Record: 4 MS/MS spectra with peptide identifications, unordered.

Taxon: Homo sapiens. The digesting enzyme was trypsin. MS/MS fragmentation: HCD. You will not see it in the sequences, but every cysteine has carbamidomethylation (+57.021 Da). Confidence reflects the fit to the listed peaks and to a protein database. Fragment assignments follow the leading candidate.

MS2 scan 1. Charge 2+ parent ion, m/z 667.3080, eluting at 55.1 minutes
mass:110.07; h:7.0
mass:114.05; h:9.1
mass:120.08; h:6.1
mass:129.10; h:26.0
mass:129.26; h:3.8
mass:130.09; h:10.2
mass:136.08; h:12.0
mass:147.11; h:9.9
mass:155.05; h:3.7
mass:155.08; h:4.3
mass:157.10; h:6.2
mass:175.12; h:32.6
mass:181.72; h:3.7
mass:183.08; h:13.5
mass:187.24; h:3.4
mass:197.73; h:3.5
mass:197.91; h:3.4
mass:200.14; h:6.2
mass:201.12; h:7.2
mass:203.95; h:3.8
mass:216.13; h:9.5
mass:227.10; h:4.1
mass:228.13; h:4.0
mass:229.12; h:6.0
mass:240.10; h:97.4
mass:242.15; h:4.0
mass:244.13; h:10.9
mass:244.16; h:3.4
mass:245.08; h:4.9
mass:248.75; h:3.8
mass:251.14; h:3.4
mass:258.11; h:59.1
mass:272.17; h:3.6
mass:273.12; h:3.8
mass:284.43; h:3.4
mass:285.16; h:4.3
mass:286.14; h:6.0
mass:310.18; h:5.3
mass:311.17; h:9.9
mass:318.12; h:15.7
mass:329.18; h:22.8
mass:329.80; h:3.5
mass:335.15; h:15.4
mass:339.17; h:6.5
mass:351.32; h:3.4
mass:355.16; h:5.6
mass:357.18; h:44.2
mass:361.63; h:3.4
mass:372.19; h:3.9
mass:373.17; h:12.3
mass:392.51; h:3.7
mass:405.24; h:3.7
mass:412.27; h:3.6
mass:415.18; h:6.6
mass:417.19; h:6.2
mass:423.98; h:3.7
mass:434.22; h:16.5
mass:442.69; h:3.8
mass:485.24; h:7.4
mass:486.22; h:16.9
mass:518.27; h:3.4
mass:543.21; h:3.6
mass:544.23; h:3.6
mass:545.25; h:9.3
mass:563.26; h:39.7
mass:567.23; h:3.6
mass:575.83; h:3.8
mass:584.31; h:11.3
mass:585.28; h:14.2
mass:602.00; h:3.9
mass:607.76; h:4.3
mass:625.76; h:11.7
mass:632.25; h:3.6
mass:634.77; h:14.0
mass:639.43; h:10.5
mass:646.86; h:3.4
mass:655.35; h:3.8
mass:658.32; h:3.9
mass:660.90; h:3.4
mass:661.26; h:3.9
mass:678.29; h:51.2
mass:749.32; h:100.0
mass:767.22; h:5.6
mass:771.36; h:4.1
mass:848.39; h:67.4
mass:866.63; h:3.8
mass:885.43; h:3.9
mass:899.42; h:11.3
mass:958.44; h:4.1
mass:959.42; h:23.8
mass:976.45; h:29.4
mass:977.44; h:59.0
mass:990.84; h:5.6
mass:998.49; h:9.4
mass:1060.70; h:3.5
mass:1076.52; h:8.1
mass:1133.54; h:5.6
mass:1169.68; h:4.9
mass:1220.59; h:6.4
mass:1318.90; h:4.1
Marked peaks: {"175.12": "y1", "335.15": "y2", "434.22": "y3", "563.26": "y4", "678.29": "y5", "749.32": "y6", "848.39": "y7", "976.45": "y8", "771.36": "b8", "318.12": "y2-NH3", "417.19": "y3-NH3", "545.25": "y4-H2O", "661.26": "y5-NH3", "958.44": "y8-H2O", "959.42": "y8-NH3", "244.13": "int SGV", "285.16": "int GVQ", "286.14": "int VAD", "372.19": "int SGVQ", "415.18": "int VADE"}
Candidate: [Carbamyl]-ASGVQVADEVCR (90%)
Theoretical neutral mass: 1332.6092 Da; Error: -5.8 ppm; Organism: Homo sapiens; Measured neutral mass: 1332.601 Da; Order not shown by the fragments: A1-V4

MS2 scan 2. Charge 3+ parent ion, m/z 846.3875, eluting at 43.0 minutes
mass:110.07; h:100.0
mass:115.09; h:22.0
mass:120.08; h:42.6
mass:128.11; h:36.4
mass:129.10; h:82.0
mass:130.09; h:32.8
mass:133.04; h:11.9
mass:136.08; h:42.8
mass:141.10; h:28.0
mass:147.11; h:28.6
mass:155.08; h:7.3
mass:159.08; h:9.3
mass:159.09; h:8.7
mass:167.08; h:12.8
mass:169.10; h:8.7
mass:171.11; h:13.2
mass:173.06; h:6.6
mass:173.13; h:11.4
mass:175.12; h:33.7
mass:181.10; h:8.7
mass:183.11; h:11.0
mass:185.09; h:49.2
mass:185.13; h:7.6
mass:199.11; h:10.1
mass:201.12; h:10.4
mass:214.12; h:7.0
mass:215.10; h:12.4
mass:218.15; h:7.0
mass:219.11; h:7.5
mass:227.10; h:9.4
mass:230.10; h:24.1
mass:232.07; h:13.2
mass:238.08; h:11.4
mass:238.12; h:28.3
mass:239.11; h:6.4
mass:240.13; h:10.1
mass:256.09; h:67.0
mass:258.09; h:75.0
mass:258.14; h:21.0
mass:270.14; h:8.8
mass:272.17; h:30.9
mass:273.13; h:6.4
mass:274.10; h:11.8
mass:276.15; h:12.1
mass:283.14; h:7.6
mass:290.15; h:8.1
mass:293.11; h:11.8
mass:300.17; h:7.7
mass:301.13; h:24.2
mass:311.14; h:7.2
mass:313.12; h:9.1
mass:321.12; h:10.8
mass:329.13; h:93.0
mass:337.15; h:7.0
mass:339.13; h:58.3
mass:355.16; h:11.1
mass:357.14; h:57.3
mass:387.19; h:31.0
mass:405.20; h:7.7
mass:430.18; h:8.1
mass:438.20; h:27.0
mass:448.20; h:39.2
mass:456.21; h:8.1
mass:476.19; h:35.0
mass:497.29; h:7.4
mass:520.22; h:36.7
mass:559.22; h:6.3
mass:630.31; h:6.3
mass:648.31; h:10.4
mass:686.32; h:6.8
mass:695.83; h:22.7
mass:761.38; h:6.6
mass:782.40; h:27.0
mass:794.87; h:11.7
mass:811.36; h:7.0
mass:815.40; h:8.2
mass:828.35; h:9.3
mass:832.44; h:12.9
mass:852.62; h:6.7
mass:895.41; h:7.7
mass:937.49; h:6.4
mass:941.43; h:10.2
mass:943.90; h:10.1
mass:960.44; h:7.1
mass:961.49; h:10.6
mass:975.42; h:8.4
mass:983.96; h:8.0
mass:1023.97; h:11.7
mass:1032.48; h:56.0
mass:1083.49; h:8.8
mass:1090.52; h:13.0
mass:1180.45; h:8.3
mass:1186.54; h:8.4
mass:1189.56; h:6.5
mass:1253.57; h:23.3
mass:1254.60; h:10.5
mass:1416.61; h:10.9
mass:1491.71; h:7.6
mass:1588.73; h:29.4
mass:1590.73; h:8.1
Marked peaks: {"147.11": "y1", "276.15": "y2", "405.20": "y3", "520.22": "y4", "648.31": "y5", "832.44": "y7", "961.49": "y8", "1090.52": "y9", "1253.57": "y10", "695.83": "y11++", "1491.71": "y12", "1588.73": "y13", "794.87": "y13++", "983.96": "y16++", "1032.48": "y17++", "215.10": "b2", "129.10": "y1-H2O", "130.09": "y1-NH3", "258.14": "y2-H2O", "387.19": "y3-H2O", "630.31": "y5-H2O", "815.40": "y7-NH3", "895.41": "y15-NH3++", "975.42": "y16-NH3++", "1023.97": "y17-NH3++", "355.16": "b4-H2O", "456.21": "b5-H2O", "256.09": "int N[Deamidated]GT-H2O", "274.10": "int N[Deamidated]GT", "329.13": "int PCA", "430.18": "int TPCA", "476.19": "int PCAF", "110.07": "immonium H", "120.08": "immonium F", "133.04": "immonium C(cam)", "136.08": "immonium Y"}
Candidate: VN[Deamidated]GTTPCAFPTHYEEALKDEEK (99%)
Theoretical neutral mass: 2536.1428 Da; Error: -0.8 ppm; Organism: Homo sapiens; Measured neutral mass: 2536.141 Da; Order not shown by the fragments: V1-N2, G3-T5, C7-F9, A16-L17

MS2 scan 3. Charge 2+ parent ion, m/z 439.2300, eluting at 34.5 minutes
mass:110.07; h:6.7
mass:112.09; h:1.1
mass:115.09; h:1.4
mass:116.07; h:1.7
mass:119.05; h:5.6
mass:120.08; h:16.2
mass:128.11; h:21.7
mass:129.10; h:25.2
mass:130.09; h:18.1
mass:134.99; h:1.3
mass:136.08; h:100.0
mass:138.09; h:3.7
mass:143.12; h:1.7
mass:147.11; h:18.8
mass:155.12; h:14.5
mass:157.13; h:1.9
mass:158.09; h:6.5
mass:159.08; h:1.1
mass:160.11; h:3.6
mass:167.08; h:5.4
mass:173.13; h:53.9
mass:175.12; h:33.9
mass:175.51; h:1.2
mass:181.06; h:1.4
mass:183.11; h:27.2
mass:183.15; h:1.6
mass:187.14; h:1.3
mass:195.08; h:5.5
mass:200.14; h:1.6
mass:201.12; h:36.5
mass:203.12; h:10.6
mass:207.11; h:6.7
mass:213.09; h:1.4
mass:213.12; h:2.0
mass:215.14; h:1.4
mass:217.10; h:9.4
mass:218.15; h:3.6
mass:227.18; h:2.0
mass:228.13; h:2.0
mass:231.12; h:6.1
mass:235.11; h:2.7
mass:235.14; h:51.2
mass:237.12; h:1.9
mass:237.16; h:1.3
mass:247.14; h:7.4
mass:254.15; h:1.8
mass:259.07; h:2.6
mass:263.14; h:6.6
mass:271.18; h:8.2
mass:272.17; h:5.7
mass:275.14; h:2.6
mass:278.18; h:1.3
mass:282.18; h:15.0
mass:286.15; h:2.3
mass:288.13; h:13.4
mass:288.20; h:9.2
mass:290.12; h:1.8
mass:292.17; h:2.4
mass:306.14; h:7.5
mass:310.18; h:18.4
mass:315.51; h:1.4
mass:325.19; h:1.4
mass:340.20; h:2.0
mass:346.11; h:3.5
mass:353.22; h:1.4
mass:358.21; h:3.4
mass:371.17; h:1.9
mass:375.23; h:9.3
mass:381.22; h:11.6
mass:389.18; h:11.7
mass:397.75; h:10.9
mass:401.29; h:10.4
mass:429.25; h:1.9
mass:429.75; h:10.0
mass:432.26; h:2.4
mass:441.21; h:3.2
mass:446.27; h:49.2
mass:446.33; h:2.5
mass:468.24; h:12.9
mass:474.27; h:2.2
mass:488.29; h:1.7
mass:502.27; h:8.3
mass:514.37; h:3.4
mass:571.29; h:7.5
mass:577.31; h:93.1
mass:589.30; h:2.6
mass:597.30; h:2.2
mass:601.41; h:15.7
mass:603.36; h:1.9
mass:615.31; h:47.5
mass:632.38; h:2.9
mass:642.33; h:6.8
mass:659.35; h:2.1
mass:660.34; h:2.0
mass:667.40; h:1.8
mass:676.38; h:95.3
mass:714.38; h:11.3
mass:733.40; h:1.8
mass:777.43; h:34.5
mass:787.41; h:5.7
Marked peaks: {"175.12": "y1", "288.20": "y2", "446.27": "y4", "577.31": "y5", "676.38": "y6", "777.43": "y7", "158.09": "y1-NH3", "271.18": "y2-NH3", "429.25": "y4-NH3", "659.35": "y6-NH3", "290.12": "int MGT", "112.09": "immonium R-NH3"}
Candidate: [Carbamyl]-GTVMGTLR (95%)
Theoretical neutral mass: 876.4487 Da; Error: -3.7 ppm; Organism: Homo sapiens; Measured neutral mass: 876.445 Da; Order not shown by the fragments: G5-T6
Probably mixed in: YVFSAYK (2+), giving y1 147.11, b2 263.14, y2 310.18, y3 381.22, y4 468.24, y5 615.31, y6 714.38

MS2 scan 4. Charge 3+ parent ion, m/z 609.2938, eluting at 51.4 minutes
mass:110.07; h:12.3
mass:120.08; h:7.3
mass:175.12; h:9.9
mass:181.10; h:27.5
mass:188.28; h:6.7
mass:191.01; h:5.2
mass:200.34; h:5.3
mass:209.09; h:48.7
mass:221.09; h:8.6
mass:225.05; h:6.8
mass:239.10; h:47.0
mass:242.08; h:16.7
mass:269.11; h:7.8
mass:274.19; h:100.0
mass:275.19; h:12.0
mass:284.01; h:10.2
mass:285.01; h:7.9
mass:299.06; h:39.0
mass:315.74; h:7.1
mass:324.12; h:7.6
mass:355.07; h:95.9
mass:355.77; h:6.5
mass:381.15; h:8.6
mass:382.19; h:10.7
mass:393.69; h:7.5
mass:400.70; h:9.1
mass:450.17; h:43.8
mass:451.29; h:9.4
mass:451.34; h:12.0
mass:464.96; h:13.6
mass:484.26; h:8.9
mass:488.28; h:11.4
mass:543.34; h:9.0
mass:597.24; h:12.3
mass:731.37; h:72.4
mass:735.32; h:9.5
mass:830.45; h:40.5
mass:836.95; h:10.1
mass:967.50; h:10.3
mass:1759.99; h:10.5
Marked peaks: {"175.12": "y1", "274.19": "y2", "488.28": "y4", "731.37": "y7", "830.45": "y8", "967.50": "y9", "484.26": "y9++", "209.09": "b2", "324.12": "b3", "381.15": "b4", "450.17": "b5-H2O", "597.24": "b6-H2O", "181.10": "a2", "269.11": "int MH", "382.19": "int LMH", "110.07": "immonium H", "120.08": "immonium F"}
Candidate: [Gln->pyro-Glu]-QPDGSFLMHVGGEVDVR (99%)
Theoretical neutral mass: 1824.8465 Da; Error: +7.2 ppm; Organism: Homo sapiens; Measured neutral mass: 1824.860 Da; Order not shown by the fragments: Q1-P2, S5-M8, G11-E13, V14-D15